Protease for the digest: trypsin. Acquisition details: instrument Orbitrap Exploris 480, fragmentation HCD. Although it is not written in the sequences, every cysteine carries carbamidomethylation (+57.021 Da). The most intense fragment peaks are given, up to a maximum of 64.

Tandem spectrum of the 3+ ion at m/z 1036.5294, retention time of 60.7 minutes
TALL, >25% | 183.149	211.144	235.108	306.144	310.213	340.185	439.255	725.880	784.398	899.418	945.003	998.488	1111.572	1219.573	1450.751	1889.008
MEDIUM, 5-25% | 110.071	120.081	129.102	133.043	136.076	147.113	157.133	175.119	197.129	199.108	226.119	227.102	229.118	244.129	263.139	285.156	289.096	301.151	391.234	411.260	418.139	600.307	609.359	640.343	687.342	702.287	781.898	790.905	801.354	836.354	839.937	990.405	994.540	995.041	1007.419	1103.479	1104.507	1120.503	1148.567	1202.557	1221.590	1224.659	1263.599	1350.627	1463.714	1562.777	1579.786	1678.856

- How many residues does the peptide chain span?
  A total of 28 residues.

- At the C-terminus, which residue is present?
  K = lysine.

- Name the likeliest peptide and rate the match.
  YAAICQENGLVPIVEPEILVDGSHDIQK (prob. 0.99)

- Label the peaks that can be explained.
  110.071 immonium H; 129.102 y1-18; 133.043 immonium C(cam); 136.076 immonium Y; 147.113 y1; 183.149 internal PI-28; 197.129 internal VP; 199.108 internal EP-28; 211.144 internal PI; 227.102 internal EP; 229.118 internal VE; 235.108 b2; 285.156 internal NGL; 289.096 internal CQ; 306.144 b3; 310.213 internal LVP; 340.185 internal PEI; 418.139 internal CQE; 439.255 internal PIVE; 640.343 y5; 725.880 y13^2; 781.898 y14-17^2; 784.398 y7; 836.354 b7; 839.937 y15^2; 899.418 y8; 945.003 y17^2; 990.405 b9-17; 994.540 y18^2; 995.041 y18^2 isotope; 998.488 y9; 1007.419 b9; 1103.479 b10-17; 1111.572 y10; 1120.503 b10; 1202.557 b11-17; 1219.573 b11; 1224.659 y11; 1450.751 y13; 1562.777 y14-17; 1579.786 y14; 1678.856 y15; 1889.008 y17

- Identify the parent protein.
  Fructose-bisphosphate aldolase (DARMORV10_C04P65410.1, A0A816JQN5, Brassica napus), residues 1091 to 1118 (other genes whose proteins hold it: 4).

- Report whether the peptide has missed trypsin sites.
  None were missed.

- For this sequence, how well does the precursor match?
  Since the calculated m/z is 1036.5288, the error works out to +0.6 ppm.